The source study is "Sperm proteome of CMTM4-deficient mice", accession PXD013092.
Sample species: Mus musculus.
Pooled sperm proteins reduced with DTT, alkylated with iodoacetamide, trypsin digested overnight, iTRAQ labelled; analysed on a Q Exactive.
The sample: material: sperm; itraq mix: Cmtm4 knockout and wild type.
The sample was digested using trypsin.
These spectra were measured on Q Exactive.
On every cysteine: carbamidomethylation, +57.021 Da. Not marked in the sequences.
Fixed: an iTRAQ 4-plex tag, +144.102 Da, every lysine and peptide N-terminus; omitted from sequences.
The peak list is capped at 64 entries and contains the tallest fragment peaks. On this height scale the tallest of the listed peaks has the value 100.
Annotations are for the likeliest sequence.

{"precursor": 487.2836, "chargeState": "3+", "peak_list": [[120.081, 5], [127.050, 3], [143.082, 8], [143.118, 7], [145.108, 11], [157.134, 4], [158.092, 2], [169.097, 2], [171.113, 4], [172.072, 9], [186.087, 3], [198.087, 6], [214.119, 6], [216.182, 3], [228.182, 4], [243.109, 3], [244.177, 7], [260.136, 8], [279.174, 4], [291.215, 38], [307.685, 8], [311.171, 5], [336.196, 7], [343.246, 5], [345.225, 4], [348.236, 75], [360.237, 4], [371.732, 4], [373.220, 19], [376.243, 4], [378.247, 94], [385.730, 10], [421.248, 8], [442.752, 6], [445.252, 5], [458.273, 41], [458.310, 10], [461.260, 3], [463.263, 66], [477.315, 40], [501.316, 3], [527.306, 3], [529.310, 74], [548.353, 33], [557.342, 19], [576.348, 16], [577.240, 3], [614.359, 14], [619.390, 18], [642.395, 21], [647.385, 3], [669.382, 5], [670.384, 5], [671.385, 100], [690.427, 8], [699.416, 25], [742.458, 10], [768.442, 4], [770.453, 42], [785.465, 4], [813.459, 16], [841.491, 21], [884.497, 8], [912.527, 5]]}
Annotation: y1 +K at 291.215, y2 +G at 348.236, y3 +D at 463.263, y4 +I at 576.348, y5 +A at 647.385, b1 +V at 244.177, b2 +V at 343.246, b3 +D at 458.273, b4 +A at 529.310, b5 +L at 642.395, b6 +G at 699.416, b7 +N at 813.459, b8 +A at 884.497, y3-H2O at 445.252, a1 at 216.182, a4 at 501.316, a7 at 785.465, internal GNA at 243.109, intact tag at 145.108
Best hit: VVDALGNAIDGK, probability 99%
PTMs: only the fixed ones
Chemical formula: C58[13C]6H110N16[15N]2O20
Share of listed intensity explained: 42%
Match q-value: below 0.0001
Protein: ATP synthase F(1) complex subunit alpha, mitochondrial (Atp5f1a, Q03265)
Location: 150-161
Measured neutral mass: 1458.829 Da
Order not fixed by the main ion series: none